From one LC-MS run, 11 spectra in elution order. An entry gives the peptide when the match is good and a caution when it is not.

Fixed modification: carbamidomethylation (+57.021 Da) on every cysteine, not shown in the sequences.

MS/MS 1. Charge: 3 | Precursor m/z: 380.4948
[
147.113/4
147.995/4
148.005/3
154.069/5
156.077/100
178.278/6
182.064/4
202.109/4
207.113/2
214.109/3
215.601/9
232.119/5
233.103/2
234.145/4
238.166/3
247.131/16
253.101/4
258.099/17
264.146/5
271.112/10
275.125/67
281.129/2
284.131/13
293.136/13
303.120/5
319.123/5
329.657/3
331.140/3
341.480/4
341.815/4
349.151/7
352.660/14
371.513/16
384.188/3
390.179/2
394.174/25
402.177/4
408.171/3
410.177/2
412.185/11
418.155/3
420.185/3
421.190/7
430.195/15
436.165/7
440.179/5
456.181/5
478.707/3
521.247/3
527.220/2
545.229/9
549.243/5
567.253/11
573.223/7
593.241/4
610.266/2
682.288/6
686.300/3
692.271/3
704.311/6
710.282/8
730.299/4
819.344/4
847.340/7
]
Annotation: no assignments
Match: no confident match

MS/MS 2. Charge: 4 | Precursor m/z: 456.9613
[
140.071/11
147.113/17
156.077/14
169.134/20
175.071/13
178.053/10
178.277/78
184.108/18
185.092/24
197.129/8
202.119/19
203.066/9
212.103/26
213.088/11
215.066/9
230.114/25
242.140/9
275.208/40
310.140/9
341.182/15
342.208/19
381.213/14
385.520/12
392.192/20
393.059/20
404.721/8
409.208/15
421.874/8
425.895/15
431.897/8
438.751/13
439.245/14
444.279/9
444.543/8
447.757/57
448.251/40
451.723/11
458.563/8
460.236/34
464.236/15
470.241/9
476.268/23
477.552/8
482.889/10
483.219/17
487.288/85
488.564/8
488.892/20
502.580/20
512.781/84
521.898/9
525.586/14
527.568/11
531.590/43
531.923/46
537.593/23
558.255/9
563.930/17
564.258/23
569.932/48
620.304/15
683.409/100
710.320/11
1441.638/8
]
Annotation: no assignments
Match: no peptide assigned

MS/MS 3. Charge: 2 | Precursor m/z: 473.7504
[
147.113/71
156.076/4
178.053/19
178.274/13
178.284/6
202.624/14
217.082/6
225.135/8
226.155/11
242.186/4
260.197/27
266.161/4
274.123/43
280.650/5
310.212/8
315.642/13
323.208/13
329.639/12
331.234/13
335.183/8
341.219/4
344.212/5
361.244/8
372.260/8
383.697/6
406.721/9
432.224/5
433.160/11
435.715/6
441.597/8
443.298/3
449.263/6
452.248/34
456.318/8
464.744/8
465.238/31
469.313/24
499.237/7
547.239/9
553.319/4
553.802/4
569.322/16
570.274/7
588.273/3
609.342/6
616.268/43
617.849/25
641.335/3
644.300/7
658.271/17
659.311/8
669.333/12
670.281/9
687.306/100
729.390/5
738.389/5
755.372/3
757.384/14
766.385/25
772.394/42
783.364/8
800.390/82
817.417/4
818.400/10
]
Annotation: no assignments
Match: unknown

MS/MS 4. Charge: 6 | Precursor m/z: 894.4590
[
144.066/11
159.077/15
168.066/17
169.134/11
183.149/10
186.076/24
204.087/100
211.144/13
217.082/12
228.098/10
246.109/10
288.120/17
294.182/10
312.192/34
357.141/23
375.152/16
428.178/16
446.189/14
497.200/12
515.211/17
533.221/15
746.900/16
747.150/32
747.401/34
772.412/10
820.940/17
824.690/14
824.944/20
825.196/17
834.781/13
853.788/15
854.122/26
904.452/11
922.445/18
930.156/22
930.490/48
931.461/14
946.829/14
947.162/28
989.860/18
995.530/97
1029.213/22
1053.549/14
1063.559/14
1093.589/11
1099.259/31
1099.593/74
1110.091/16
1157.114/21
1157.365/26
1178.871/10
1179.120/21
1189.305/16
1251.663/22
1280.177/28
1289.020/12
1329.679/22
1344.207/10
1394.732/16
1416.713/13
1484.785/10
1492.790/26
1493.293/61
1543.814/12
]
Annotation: no assignments
Match: not identified

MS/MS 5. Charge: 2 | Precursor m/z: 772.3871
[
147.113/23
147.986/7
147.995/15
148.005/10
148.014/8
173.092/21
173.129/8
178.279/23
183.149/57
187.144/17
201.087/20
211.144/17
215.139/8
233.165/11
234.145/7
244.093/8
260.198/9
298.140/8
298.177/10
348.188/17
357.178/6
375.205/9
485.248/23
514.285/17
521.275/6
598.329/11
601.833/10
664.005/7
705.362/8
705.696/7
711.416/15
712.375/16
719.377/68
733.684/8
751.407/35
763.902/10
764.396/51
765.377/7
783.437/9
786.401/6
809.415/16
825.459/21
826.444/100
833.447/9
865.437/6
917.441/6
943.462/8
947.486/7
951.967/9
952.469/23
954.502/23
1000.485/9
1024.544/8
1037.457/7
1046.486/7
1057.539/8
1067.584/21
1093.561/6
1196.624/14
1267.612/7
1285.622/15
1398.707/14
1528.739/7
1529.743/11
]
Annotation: no assignments
Match: unknown
Several fragments fit a peptide of similar m/z: AEPISSSISNMELELNIHNSK (3+), giving 147.113 y1 | 201.087 b2 | 234.145 y2 | 298.140 b3 | 348.188 y3 | 485.248 y4 | 598.329 y5 | 712.375 y6 | 825.459 y7 | 954.502 y8 | 1067.584 y9 | 1196.624 y10 | 1528.739 y13

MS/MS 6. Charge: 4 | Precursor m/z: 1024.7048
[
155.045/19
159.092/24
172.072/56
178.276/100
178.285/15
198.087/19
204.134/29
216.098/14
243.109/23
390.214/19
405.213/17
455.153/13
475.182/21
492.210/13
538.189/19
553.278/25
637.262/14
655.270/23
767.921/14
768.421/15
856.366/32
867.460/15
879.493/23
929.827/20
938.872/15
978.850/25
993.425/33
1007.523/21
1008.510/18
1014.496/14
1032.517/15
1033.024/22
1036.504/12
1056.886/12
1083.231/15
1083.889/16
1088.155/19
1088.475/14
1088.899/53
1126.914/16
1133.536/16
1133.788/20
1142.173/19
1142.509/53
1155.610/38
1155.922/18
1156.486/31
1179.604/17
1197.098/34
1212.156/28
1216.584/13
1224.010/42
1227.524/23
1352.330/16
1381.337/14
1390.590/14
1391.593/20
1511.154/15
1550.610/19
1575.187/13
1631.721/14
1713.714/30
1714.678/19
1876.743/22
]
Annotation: no assignments
Match: no confident match

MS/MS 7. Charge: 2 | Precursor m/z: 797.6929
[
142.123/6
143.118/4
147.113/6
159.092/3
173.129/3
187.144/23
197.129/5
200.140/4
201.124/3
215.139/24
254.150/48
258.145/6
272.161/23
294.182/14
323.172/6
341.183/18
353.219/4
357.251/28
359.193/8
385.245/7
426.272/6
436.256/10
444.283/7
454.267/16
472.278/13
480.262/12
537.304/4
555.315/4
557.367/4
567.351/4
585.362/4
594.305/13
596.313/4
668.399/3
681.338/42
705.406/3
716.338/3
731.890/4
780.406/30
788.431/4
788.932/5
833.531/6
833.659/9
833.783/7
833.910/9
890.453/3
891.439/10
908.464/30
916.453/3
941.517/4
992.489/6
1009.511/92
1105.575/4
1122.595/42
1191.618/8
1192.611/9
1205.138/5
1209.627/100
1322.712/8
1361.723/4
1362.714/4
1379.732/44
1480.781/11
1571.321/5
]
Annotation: no assignments
Match: none found
Several fragments fit a peptide of similar m/z: ITGLSLTQVSNWFK (2+), giving 147.113 y1 | 215.139 b2 | 272.161 b3 | 294.182 y2 | 385.245 b4 | 472.278 b5 | 480.262 y3 | 585.362 b6 | 594.305 y4 | 681.338 y5 | 780.406 y6 | 908.464 y7 | 1009.511 y8 | 1122.595 y9 | 1209.627 y10 | 1322.712 y11 | 1379.732 y12 | 1480.781 y13

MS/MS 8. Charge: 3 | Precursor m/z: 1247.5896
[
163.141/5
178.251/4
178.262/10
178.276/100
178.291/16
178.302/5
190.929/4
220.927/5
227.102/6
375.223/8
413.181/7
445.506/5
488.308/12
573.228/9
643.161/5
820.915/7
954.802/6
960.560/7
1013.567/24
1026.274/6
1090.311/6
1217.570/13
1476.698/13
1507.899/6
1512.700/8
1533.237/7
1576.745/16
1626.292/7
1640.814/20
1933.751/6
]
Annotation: no assignments
Match: unknown

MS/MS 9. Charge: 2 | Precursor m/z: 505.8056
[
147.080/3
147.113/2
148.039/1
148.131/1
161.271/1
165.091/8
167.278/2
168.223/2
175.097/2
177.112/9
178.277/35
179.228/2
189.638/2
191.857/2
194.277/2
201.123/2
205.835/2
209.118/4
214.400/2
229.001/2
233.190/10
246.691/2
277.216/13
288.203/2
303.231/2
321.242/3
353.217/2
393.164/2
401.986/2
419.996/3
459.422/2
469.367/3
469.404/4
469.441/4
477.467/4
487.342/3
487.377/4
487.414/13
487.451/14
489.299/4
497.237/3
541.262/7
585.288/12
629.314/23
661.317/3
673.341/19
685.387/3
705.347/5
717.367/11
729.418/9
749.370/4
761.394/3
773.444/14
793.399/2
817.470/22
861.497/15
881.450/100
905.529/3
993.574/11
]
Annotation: no assignments
Match: not identified

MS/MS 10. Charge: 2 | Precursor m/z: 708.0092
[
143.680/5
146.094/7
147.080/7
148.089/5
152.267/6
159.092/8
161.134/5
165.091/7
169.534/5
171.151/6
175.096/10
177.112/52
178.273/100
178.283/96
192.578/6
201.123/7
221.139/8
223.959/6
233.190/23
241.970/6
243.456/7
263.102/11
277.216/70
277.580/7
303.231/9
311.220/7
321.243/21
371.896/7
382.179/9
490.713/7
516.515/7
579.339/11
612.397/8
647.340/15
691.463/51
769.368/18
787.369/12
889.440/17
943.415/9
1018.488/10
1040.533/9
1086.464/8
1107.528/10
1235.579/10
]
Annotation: no assignments
Match: unknown

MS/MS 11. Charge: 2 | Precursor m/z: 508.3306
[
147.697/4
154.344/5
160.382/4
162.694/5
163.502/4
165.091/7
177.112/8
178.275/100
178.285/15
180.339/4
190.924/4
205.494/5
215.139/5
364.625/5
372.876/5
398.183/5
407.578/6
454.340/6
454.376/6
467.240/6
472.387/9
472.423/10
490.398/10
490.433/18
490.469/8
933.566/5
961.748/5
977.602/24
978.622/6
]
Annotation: no assignments
Match: unidentified

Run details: Organisms in this study: Homo sapiens and Mus musculus. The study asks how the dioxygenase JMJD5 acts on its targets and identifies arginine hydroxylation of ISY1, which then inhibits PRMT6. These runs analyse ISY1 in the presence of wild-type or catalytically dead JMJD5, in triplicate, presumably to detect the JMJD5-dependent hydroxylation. Enzyme: trypsin. Instrument: Orbitrap Fusion Lumos (fragmentation by HCD).